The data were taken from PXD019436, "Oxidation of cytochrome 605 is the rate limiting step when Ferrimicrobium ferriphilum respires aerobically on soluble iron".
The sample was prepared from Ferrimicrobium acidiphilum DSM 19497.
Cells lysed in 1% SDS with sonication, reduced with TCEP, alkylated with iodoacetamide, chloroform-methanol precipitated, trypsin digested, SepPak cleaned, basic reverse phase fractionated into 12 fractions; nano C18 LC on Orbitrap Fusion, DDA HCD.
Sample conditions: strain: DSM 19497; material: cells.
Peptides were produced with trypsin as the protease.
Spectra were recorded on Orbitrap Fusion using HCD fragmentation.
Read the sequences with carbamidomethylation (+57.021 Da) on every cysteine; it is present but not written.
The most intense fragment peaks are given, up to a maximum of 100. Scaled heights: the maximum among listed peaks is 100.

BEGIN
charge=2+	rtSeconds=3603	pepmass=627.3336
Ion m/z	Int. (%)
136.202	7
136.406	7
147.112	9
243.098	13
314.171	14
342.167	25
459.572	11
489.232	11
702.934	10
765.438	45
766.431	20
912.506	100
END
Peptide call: [+27.9949]-DVVFFMNLLK (0.40)
Explained peaks:
y1: 147.112
b2: 243.098
a3: 314.171
b3: 342.167
b4: 489.232
y6: 765.438
y7: 912.506